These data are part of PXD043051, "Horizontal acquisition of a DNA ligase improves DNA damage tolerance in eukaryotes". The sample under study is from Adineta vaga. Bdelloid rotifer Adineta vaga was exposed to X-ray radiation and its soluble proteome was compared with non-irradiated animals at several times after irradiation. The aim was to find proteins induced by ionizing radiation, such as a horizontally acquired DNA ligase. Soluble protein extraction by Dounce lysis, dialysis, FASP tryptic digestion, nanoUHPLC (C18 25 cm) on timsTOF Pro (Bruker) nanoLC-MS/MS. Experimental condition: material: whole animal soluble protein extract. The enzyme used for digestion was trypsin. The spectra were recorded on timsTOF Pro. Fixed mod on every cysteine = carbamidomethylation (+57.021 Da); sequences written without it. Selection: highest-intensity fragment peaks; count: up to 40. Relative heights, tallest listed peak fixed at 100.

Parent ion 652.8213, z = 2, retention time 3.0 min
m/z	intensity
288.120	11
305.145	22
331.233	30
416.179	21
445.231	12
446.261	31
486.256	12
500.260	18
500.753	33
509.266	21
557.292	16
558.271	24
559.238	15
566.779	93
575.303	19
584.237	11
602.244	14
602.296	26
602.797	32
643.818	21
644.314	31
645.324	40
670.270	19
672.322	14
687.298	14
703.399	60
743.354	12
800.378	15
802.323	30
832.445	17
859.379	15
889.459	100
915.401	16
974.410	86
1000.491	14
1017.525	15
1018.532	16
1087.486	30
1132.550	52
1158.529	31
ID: TADQGEKEDIAK (99%)
Mods: none
Elemental formula: C53H89N15O23
Mass error: +1.9 ppm
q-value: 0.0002
Precursor neutral mass: 1303.628 Da
Order not shown by the fragments: none
Ion assignments:
y3 331.233
y4 446.261
y5 575.303
y6 703.399
y7 832.445
y8 889.459
y8^2 445.231
y9 1017.525
y9^2 509.266
y10 1132.550
y10^2 566.779
y11^2 602.296
b3 288.120
b4 416.179
b6 602.244
b8 859.379
b9 974.410
b10 1087.486
b11 1158.529
y5-18 557.292
y5-17 558.271
y9-17 1000.491
y9-18^2 500.260
y9-17^2 500.753
b6-18 584.237
precursor-18^2 643.818
precursor-17^2 644.314
KEDI internal 486.256
y11^2 13C 602.797
y9 13C 1018.532